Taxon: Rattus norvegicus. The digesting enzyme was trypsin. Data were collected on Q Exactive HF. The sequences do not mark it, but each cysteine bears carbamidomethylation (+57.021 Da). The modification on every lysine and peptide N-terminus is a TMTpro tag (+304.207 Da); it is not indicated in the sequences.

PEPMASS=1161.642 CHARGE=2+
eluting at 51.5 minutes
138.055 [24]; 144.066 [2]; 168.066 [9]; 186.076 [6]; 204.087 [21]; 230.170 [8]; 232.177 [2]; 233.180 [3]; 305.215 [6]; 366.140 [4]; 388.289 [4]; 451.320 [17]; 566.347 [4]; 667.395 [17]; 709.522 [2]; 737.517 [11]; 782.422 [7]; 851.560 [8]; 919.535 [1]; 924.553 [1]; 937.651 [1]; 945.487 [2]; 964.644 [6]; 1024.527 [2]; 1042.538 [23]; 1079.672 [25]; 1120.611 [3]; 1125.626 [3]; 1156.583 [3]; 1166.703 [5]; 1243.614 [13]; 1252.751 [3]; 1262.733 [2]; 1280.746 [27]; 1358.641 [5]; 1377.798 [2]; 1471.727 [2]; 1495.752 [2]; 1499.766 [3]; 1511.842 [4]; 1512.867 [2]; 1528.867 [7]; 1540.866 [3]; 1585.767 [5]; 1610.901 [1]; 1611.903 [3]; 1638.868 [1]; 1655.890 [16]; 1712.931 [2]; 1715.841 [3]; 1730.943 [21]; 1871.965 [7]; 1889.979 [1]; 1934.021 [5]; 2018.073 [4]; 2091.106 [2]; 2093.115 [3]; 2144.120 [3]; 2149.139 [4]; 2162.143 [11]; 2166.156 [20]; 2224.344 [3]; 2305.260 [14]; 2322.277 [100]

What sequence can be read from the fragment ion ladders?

From precursor m/z 1161.642 and charge 2+, the neutral mass comes to 2321.269 Da.

Reading from the C-terminal end, the y series starts at water plus a proton (19.018):
y1 451.320: +432.302 = K(+304.21)
y2 566.347: +115.027 = D
y3 667.395: +101.048 = T
y4 782.422: +115.027 = D
y5 945.487: +163.065 = Y
y6 1042.538: +97.051 = P
y7 1156.583: +114.045 = N
y8 1243.614: +87.031 = S
y9 1358.641: +115.027 = D
y10 1471.727: +113.086 = L/I
y11 1585.767: +114.040 = N
From the last y ion up to MH+: 736.51 = K(+304.21) with the terminal +304.21

From a start of one proton (1.007), the b ions read from the N-terminal end:
b1 737.517: +736.510 = K(+304.21) with the terminal +304.21
b2 851.560: +114.043 = N
b3 964.644: +113.084 = L/I
b4 1079.672: +115.028 = D
b5 1166.703: +87.031 = S
b6 1280.746: +114.043 = N
b7 1377.798: +97.052 = P
b8 1540.866: +163.068 = Y
b9 1655.890: +115.024 = D
b11 1871.965: +216.075 = a gap consistent with D + T, or E + S
Mass difference, last b ion to MH+ minus H2O: 432.30 = K(+304.21)

The matching sequence is KNIDSNPYDTDK, which has a calculated mass of 2321.268 Da. The masses do not tell L from I, so that choice is not read from the ladders.

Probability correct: 0.99
Annotation: parent (2322.277); b6 (1280.746); b4 (1079.672); y6 (1042.538); y1 (451.320); y3 (667.395); b9 (1655.890); y8 (1243.614); b1 (737.517); b2 (851.560); y4 (782.422); b11 (1871.965); whole tag (305.215); b3 (964.644); b5 (1166.703); y9 (1358.641); y11 (1585.767); y2 (566.347); y7 (1156.583); a6 (1252.751); b8 (1540.866); a1 (709.522); a8 (1512.867); b6-H2O (1262.733); y5 (945.487); b7 (1377.798); y10 (1471.727); y6-H2O (1024.527); b9-NH3 (1638.868)